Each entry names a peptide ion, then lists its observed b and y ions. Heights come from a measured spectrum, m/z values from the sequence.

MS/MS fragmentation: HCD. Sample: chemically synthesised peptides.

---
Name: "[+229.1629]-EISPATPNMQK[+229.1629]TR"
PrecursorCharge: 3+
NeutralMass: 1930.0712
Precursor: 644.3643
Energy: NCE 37
data:
  175.1190: 36  # y(1)
  276.1666: 6  # y(2)
  317.2159: 3  # y(3)^2
  359.2128: 87  # b(1)
  381.2452: 4  # y(4)^2
  446.7654: 10  # y(5)^2
  472.2969: 54  # b(2)
  503.7869: 2  # y(6)^2
  552.3133: 84  # y(7)^2
  559.3289: 100  # b(3)
  602.8371: 21  # y(8)^2
  633.4245: 6  # y(3)
  638.3557: 36  # y(9)^2
  656.3817: 5  # b(4)
  686.8821: 86  # y(10)^2
  727.4188: 71  # b(5)
  730.3981: 62  # y(11)^2
  761.4831: 11  # y(4)
  786.9401: 40  # y(12)^2
  828.4664: 65  # b(6)
  878.9870: 24  # b(12)^2
  892.5236: 9  # y(5)
  1006.5665: 11  # y(6)
  1039.5621: 6  # b(8)
  1103.6193: 70  # y(7)
  1170.6027: 2  # b(9)
  1204.6670: 9  # y(8)
  1275.7041: 7  # y(9)
  1298.6613: 1  # b(10)
  1372.7568: 25  # y(10)
  1459.7888: 9  # y(11)
  1572.8729: 2  # y(12)

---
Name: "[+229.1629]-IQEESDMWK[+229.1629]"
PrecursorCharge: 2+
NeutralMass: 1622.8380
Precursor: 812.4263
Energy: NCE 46
data:
  343.2543: 100  # b(1)
  376.2757: 58  # y(1)
  471.3128: 67  # b(2)
  562.3550: 27  # y(2)
  600.3555: 37  # b(3)
  693.3955: 17  # y(3)
  729.3980: 18  # b(4)
  808.4225: 3  # y(4)
  816.4301: 7  # b(5)
  895.4545: 3  # y(5)
  931.4570: 50  # b(6)
  1062.4974: 2  # b(7)

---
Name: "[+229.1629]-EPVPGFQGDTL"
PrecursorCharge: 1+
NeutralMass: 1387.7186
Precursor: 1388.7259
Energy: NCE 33
data:
  359.2128: 57  # b(1)
  456.2656: 28  # b(2)
  533.2566: 5  # y(5)
  555.3340: 100  # b(3)
  652.3867: 2  # b(4)
  680.3250: 2  # y(6)
  709.4082: 11  # b(5)
  834.3992: 85  # y(8)
  856.4766: 15  # b(6)
  933.4677: 2  # y(9)
  984.5352: 11  # b(7)
  1030.5204: 12  # y(10)
  1041.5566: 3  # b(8)
  1156.5836: 15  # b(9)
  1257.6312: 4  # b(10)

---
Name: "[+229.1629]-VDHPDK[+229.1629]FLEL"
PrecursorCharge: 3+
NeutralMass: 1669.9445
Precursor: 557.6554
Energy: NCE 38
data:
  132.1019: 4  # y(1)
  291.1659: 18  # b(3)^2
  329.2386: 7  # b(1)
  339.6923: 1  # b(4)^2
  397.2057: 30  # b(5)^2
  444.2656: 100  # b(2)
  545.8209: 5  # y(7)^2
  575.8347: 7  # b(6)^2
  581.3245: 51  # b(3)
  649.3689: 5  # b(7)^2
  705.9109: 2  # b(8)^2
  770.4322: 1  # b(9)^2
  793.4042: 2  # b(5)
  878.5549: 3  # y(5)
  993.5818: 2  # y(6)
  1090.6345: 5  # y(7)

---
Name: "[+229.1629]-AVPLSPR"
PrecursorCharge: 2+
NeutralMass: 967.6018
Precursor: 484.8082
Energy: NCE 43
data:
  175.1190: 21  # y(1)
  272.1717: 18  # y(2)
  285.1739: 1  # y(5)^2
  301.2073: 61  # b(1)
  359.2037: 5  # y(3)
  400.2757: 100  # b(2)
  472.2878: 2  # y(4)
  497.3285: 7  # b(3)
  569.3406: 25  # y(5)
  610.4125: 21  # b(4)
  668.4090: 7  # y(6)
  697.4446: 9  # b(5)

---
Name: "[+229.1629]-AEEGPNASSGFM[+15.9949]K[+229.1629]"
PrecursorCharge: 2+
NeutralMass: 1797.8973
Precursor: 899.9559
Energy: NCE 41
data:
  301.2073: 69  # b(1)
  376.2757: 52  # y(1)
  430.2499: 100  # b(2)
  523.3112: 3  # y(2)
  559.2925: 85  # b(3)
  592.3026: 2  # y(9)^2
  616.3140: 53  # b(4)
  713.3668: 7  # b(5)
  727.4010: 2  # y(4)
  814.4330: 3  # y(5)
  827.4097: 49  # b(6)
  898.4468: 29  # b(7)
  901.4651: 2  # y(6)
  985.4788: 18  # b(8)
  1072.5109: 9  # b(9)
  1129.5323: 16  # b(10)
  1276.6007: 8  # b(11)

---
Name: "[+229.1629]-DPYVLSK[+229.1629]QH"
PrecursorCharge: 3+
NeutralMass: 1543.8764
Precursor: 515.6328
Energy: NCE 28
data:
  156.0768: 76  # y(1)
  284.1353: 4  # y(2)
  321.2003: 4  # y(3)^2
  345.1971: 17  # b(1)
  364.7163: 14  # y(4)^2
  421.2583: 8  # y(5)^2
  442.2499: 5  # b(2)
  470.7925: 2  # y(6)^2
  600.8505: 13  # y(8)^2
  605.3132: 34  # b(3)
  631.3815: 54  # b(7)^2
  641.3932: 8  # y(3)
  695.4108: 100  # b(8)^2
  704.3817: 46  # b(4)
  728.4252: 24  # y(4)
  817.4657: 13  # b(5)
  841.5093: 13  # y(5)
  904.4977: 4  # b(6)
  940.5778: 2  # y(6)

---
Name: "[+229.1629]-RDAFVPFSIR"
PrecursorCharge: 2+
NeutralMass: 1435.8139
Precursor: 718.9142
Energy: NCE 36
data:
  175.1190: 12  # y(1)
  288.2030: 1  # y(2)
  386.2713: 4  # b(1)
  409.7397: 2  # b(5)^2
  458.2661: 3  # b(6)^2
  501.2982: 4  # b(2)
  531.8004: 2  # b(7)^2
  575.3163: 4  # b(8)^2
  619.3562: 4  # y(5)
  631.8584: 3  # b(9)^2
  718.4246: 18  # y(6)
  719.4038: 100  # b(4)
  818.4722: 5  # b(5)
  865.4930: 2  # y(7)
  936.5302: 9  # y(8)
  1051.5571: 8  # y(9)
  1062.5934: 2  # b(7)
  1149.6254: 3  # b(8)
  1262.7095: 5  # b(9)

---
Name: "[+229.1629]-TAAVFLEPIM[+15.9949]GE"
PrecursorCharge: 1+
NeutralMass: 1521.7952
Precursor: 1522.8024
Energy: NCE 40
data:
  205.0819: 1  # y(2)
  331.2179: 22  # b(1)
  352.1173: 4  # y(3)
  402.2550: 51  # b(2)
  473.2921: 100  # b(3)
  572.3605: 68  # b(4)
  719.4290: 37  # b(5)
  832.5130: 8  # b(6)
  961.5556: 3  # b(7)